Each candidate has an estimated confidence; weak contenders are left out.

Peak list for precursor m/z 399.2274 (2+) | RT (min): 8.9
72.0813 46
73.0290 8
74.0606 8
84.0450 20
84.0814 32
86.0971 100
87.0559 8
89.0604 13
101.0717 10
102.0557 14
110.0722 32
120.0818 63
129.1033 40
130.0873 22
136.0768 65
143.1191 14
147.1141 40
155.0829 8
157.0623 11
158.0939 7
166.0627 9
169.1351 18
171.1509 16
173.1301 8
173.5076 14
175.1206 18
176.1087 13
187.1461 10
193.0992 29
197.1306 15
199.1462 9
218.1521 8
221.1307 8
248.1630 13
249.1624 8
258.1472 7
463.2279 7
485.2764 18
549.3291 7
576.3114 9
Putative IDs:
  FTSTITK (95%)
Modified residues: none | Calculated monoisotopic mass: 796.4331 Da | Mass error: +9.0 ppm | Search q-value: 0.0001 | Protein: 26S proteasome regulatory subunit RPN3 (RPN3, P40016) | Location: 360-366 | Order not shown by the fragments: F1-T2, S3-I5
Fragment ions:
- imm T, 74.0606
- imm K-NH3, 84.0814
- imm L/I, 86.0971
- imm F, 120.0818
- y_1-H2O, 129.1033
- y_1-NH3, 130.0873
- y_1, 147.1141
- a_2, 221.1307
- y_2, 248.1630
- y_5, 549.3291

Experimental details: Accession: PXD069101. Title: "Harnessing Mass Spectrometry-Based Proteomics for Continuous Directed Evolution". The sample comes from Saccharomyces cerevisiae. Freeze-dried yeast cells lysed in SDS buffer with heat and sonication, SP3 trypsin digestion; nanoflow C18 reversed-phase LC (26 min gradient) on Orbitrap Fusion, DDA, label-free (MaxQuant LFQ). Sample details: method: nano C18 LC, Orbitrap Fusion DDA, label-free. Proteins were digested with trypsin. Ion dissociation was performed by HCD.